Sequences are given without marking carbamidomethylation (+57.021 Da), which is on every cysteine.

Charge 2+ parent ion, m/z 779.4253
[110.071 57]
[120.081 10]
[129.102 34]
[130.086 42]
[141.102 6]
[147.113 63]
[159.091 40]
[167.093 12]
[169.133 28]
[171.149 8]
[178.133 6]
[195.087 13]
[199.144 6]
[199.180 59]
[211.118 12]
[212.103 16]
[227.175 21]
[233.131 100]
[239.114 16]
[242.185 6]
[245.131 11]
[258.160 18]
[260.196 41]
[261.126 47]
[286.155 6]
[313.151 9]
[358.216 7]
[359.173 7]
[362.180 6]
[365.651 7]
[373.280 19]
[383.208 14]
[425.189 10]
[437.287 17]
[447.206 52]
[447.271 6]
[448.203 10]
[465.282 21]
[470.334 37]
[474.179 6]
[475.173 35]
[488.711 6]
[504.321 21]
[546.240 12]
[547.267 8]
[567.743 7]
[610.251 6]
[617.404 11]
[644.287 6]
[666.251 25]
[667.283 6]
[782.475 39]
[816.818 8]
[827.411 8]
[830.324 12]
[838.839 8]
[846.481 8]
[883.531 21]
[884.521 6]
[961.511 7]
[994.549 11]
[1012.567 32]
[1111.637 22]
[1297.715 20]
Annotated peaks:
ion	m/z
y1-H2O	129.10
y1-NH3	130.09
y1	147.11
immonium W	159.09
internal LL-CO	199.18
internal NP	212.10
internal LL	227.18
a2	233.13
y2-H2O	242.19
internal WV-CO	258.16
y2	260.20
b2	261.13
internal WV	286.16
internal PTN	313.15
y3	373.28
b3-CH4SO	383.21
b3	447.21
y4	470.33
y7	782.48
y8	883.53
y9-H2O	994.55
y9	1012.57
y10	1111.64
y11	1297.72
Match: M(ox)IWVETPTNPLLK (high, 99%)
Molecular formula: C72H116N16O20S; Calculated monoisotopic mass: 1556.8273 Da; Matched intensity: 62%; Precursor neutral mass: 1556.836 Da; Residues the ladder does not order: M1-I2, P7-N9

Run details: Protease for the digest: trypsin. Instrument: Q Exactive; fragmentation: HCD.